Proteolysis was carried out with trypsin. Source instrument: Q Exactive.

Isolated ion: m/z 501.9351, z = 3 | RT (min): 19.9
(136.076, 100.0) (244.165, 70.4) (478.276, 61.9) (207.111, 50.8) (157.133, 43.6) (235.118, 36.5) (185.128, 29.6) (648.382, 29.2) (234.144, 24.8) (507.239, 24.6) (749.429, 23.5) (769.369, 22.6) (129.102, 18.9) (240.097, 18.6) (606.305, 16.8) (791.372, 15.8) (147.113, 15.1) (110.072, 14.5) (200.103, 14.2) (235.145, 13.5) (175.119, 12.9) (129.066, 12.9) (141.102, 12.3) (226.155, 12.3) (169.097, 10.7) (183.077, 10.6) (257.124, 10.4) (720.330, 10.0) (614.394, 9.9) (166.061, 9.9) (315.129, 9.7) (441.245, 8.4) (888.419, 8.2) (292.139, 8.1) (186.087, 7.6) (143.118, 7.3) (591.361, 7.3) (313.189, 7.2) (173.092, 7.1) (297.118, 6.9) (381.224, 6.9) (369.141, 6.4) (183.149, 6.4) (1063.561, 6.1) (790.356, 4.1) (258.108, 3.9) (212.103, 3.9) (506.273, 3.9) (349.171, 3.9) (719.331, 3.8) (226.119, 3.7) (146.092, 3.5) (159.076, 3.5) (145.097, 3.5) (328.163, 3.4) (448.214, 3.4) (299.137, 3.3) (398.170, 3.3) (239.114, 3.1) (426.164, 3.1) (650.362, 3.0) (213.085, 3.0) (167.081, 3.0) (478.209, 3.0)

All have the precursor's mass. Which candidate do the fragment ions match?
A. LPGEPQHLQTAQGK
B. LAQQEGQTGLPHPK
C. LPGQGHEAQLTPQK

Choose B, LAQQEGQTGLPHPK. b and y ions that find a matching peak: 1 for A, 11 for B and 1 for C.

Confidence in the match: very strong
Ion assignments:
244.165: y2
478.276: y4
157.133: a2
185.128: b2
648.382: y6
749.429: y7
129.102: y1-H2O
147.113: y1
110.072: immonium H
226.155: y2-H2O
315.129: internal-QEG
441.245: b4
591.361: y5
313.189: b3
297.118: internal-QEG-H2O
381.224: y3
1063.561: y10
328.163: internal-AQQ
Apparently also in the isolation window: AYYVGTDSK (2+), giving y2 234.144, y3 349.171, b3 398.170, y5 507.239, y6 606.305, y7 769.369